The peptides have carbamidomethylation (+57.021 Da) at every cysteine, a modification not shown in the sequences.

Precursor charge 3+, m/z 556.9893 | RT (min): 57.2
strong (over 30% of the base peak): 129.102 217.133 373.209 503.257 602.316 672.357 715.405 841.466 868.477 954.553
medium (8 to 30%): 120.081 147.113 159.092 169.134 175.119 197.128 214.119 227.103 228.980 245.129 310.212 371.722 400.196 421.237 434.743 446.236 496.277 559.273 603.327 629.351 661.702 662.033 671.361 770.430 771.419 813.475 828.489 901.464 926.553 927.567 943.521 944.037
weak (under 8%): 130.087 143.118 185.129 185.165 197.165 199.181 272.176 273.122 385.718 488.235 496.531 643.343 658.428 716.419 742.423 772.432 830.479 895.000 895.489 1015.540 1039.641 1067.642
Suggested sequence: GGVRPFGVALIVGGVDR (99%)
Elemental formula: C75H125N23O20
Monoisotopic mass: 1667.9471 Da
Precursor error: -0.6 ppm
Share of listed intensity explained: 33%
Bonds covered: 9 of 16
Order taken from the database: G1-V3, R4-G7, G14-D16
Fragment matches: 503.257 is y5, 841.466 is b9, 954.553 is b10, 715.405 is y7, 175.119 is y1, 770.430 is b8, 926.553 is a10, 214.119 is b3, 446.236 is y4, 421.237 is b9^2, 671.361 is b7, 813.475 is a9, 120.081 is imm F, 828.489 is y8, 1067.642 is b11, 1039.641 is a11, 273.122 is y2-17, 385.718 is b8^2

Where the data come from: The sample: organism: Metallosphaera javensis; material: whole cells; treatment: none (host monoculture). The proteins underwent trypsin digestion. The spectra come from Orbitrap Exploris 480, and fragmentation was by HCD.